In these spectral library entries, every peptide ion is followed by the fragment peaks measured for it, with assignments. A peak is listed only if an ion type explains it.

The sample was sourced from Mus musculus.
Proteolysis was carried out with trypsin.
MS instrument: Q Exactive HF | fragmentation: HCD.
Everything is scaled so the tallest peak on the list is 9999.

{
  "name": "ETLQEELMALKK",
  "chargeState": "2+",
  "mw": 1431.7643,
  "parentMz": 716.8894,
  "x": [129.102, 213.087, 961.539, 275.207, 242.150, 832.494, 326.171, 231.097, 147.113, 459.328, 703.455, 590.369, 187.144, 1089.596, 130.087, 536.792, 1072.570, 388.291, 203.103, 242.186, 258.109, 454.230, 536.297, 343.197, 1202.673, 472.241, 316.168, 225.123, 583.273, 197.128, 215.139, 455.215, 243.134, 601.846, 943.520, 257.197, 1071.587, 344.183, 372.177, 712.314],
  "rel": [9999, 7826, 7211, 5351, 4692, 4191, 3977, 3798, 3786, 3637, 3076, 2885, 2829, 2820, 2722, 2455, 2446, 2355, 2340, 2115, 1976, 1876, 1770, 1742, 1499, 1443, 1307, 1254, 1151, 1135, 1074, 1051, 1031, 1030, 1016, 947, 945, 859, 814, 803],
  "ann": ["y1-18", "b2-18", "y8", "y2", "internal-LQ", "y7", "b3-18", "b2", "y1", "y4", "y6", "y5", "internal-TL-28", "y9", "y1-17", "y9-17^2", "y9-17", "y3", "a2", "internal-LK", "internal-QE", "b4-18", "y9-18^2", "internal-TLQ", "y10", "b4", "internal-LMA", "internal-EL-18", "b5-18", "internal-TL-18", "internal-TL", "b4-17", "internal-EL", "y10^2", "y8-18", "y2-18", "y9-18", "b3", "internal-EEL", "b6-18"]
}
Confidence: very high, 99%

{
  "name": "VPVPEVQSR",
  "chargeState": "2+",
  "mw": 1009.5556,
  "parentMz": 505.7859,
  "x": [715.373, 169.134, 197.129, 358.190, 175.119, 489.279, 814.441, 296.194, 618.320, 158.092],
  "rel": [9999, 6271, 5852, 4104, 3796, 1770, 1282, 750, 650, 621],
  "ann": ["y6", "a2", "b2", "y6^2", "y1", "y4", "y7", "b3", "y5", "y1-17"]
}
Confidence: very high, 99%

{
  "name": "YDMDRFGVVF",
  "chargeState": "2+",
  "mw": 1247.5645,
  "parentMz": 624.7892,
  "x": [120.081, 136.076, 166.086, 984.423, 956.429, 885.355, 265.155, 970.483, 279.098, 251.102, 1055.500, 1085.509, 1083.491, 724.411, 839.440, 681.267],
  "rel": [9999, 6728, 5185, 3567, 3359, 1798, 1601, 1099, 1086, 1043, 1028, 810, 562, 468, 468, 421],
  "ann": ["immonium F", "immonium Y", "y1", "b8", "a8", "b7", "y2", "y8", "b2", "a2", "a9", "y9", "b9", "y6", "y7", "b5"]
}
Confidence: very high, 99%